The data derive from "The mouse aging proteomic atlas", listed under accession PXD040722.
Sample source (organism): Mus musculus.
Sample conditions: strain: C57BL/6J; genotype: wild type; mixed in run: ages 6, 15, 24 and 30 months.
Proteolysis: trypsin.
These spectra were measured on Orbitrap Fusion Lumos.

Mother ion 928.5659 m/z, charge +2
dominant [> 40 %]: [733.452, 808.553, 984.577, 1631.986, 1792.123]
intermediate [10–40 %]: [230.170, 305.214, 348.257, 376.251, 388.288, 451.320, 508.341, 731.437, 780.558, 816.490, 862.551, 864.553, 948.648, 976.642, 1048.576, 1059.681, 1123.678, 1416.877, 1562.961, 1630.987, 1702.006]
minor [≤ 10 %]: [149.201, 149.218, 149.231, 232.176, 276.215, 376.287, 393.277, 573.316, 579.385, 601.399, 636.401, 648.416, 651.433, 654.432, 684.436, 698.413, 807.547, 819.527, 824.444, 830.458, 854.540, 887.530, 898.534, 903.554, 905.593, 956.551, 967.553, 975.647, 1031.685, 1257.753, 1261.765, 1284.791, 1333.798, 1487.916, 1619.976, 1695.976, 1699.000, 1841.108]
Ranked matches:
1. (+304.21)-AK(+304.21)PAM(+15.99)PQGK(+304.21), confident
PTMs: a TMTpro tag on the N-terminus, a TMTpro tag on K2, oxidation on M5 and a TMTpro tag on K9
Elemental formula: C64[13C]21H145N15[15N]6O21S
Matched intensity: 56%
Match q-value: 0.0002
Protein: ATP-citrate synthase (Acly, Q91V92)
Residues: 470-478
Observed mass: 1855.117 Da
Residues the ladder does not order: P3-A4
Assigned peaks:
- 733.452: y4
- 808.553: b2
- 984.577: y7-CH4SO
- 976.642: b4
- 508.341: y2
- 305.214: intact tag
- 376.251: b1
- 1059.681: b5-CH4SO
- 780.558: a2
- 816.490: y5-CH4SO
- 1048.576: y7
- 1416.877: y8-CH4SO
- 451.320: y1
- 348.257: a1
- 1123.678: b5
- 948.648: a4
- 1284.791: b7-CH4SO
- 636.401: y3
- 887.530: y6-CH4SO
- 601.399: internal K(+304.21)PA